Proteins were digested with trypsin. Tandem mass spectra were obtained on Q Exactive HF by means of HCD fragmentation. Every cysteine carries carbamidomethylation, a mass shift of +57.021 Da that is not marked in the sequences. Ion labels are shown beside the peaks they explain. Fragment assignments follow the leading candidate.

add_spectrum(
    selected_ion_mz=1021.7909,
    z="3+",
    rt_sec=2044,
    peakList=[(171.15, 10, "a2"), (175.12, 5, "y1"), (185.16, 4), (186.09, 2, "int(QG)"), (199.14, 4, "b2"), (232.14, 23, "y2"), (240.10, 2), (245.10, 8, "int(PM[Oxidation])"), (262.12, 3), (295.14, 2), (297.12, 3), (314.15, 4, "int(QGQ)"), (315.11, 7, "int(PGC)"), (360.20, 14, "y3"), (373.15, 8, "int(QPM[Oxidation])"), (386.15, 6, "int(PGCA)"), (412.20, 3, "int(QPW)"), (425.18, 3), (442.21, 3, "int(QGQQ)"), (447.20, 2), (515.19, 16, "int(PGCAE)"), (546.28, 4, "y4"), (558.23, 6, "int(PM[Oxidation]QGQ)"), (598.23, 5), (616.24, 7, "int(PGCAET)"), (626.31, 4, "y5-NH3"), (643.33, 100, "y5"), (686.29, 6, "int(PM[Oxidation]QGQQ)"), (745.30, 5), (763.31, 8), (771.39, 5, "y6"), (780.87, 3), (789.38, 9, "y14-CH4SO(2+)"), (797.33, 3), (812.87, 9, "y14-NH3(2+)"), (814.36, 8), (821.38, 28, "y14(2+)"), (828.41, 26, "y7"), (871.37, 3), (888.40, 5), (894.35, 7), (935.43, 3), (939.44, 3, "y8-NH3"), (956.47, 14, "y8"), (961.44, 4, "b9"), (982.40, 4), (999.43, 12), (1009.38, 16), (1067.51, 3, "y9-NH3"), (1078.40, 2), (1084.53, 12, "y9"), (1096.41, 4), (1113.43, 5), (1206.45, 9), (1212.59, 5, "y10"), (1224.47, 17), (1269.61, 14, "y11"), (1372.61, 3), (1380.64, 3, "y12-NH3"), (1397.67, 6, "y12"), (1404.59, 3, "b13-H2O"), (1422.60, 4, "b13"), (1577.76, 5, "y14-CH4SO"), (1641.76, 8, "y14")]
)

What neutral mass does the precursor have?
Neutral mass: 3062.351 Da; formula: (m/z − 1.00728) × 3.

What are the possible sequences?
* VVPGCAETFMDSQPM[Oxidation]QGQQQGQPWQGR [secure]

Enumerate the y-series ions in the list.
y1, y2, y3, y4, y5, y6, y7, y8, y9, y10, y11, y12 and y14.

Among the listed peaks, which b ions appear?
b2, b9 and b13.

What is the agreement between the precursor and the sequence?
The error is +2.5 ppm relative to the theoretical m/z of 1021.7884.

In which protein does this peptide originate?
12S seed storage protein CRC (CRC, Q96318), residues 109 to 135; it is shared, with other genes numbering 2.